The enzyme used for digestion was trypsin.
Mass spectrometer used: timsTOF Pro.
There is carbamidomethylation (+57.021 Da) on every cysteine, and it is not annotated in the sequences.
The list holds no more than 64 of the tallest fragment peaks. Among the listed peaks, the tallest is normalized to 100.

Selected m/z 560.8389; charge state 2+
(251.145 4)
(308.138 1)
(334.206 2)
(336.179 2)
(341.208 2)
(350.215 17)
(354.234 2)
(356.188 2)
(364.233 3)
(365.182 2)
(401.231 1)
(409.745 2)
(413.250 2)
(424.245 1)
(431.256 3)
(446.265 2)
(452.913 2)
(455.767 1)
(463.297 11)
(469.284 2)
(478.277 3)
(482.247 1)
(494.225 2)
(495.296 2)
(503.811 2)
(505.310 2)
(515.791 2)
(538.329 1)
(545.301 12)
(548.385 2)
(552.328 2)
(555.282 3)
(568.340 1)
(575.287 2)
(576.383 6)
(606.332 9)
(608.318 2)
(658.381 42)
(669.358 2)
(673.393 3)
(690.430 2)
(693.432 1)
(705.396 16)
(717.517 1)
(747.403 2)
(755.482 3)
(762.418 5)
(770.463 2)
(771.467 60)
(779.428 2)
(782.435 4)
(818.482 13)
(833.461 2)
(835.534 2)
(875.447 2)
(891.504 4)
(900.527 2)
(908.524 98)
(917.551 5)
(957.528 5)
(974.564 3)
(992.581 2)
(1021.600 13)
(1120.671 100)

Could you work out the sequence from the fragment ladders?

Given a precursor m/z of 560.8389 and a charge of 2+, the neutral mass equals 1119.663 Da.

Start at 19.018 (water plus a proton) and follow the y series from the C-terminus:
y? 431.256: +412.238 = unidentified residues
y? 545.301: +114.045 = N
y? 658.381: +113.080 = L/I
y? 771.467: +113.086 = L/I
y? 908.524: +137.057 = H
y? 1021.600: +113.076 = L/I
Step from the final y ion to the whole peptide (MH+): 99.07 = V

b-ion ladder, read starting at the N-terminus, from a single proton (1.007):
b? 350.215: +349.208 = unidentified residues
b? 463.297: +113.082 = L/I
b? 576.383: +113.086 = L/I
b? 690.430: +114.047 = N
b? 818.482: +128.052 = Q
b? 917.551: +99.069 = V
b? 974.564: +57.013 = G
Gap between the last b ion and the whole peptide (MH+, less water): 128.10 = K

Match = VIHLINQVGK, mass (calc.) = 1119.676 Da. Caveat: nothing in these steps tells L from I.

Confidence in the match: 99%
Peak identities: y4 at 431.256 | y5 at 545.301 | y6 at 658.381 | y7 at 771.467 | y8 at 908.524 | y9 at 1021.600 | b3 at 350.215 | b4 at 463.297 | b5 at 576.383 | b6 at 690.430 | b7 at 818.482 | b7++ at 409.745 | b8 at 917.551 | b9 at 974.564 | y4-H2O at 413.250 | y8-NH3 at 891.504 | b6-NH3 at 673.393 | b7-NH3++ at 401.231 | b8-NH3 at 900.527 | a5 at 548.385 | precursor-NH3++ at 552.328 | precursor at 1120.671 | int(INQ) at 356.188 | int(IHL) at 364.233 | int(HLIN) at 478.277